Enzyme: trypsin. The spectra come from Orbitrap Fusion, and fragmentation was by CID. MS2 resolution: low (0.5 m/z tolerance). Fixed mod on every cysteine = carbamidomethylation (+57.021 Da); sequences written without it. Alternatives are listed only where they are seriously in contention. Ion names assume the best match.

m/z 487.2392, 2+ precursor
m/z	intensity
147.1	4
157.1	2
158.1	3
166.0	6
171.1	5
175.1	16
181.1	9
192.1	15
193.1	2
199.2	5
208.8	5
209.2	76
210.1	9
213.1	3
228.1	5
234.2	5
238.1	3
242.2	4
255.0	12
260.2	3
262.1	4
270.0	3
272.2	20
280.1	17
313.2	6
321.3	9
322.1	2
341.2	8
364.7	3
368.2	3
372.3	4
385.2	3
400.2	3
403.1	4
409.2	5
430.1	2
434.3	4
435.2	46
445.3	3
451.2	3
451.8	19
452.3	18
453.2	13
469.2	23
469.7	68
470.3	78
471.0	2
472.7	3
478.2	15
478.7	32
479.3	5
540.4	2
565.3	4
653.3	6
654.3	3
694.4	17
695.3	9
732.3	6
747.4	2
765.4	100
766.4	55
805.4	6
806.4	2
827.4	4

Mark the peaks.
y1 +K at 147.1, y2 +S at 234.2, y3 +S at 321.3, y4 +L at 434.3, y5 +M at 565.3, y6 +E at 694.4, y7 +A at 765.4, y8^2+ +H at 451.8, b2 +AH at 209.2, b3 +A at 280.1, b4 +E at 409.2, b6 +ML at 653.3, b8 +SS at 827.4, y7-H2O at 747.4, b2-NH3 at 192.1, a2 at 181.1, precursor-H2O^2+ at 478.7, y6 isotope at 695.3, y7 isotope at 766.4

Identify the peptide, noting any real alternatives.
AHAEMLSSK [99%]

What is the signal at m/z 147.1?
At m/z 147.1: y1, corresponding to the last residue (K), charge 1+.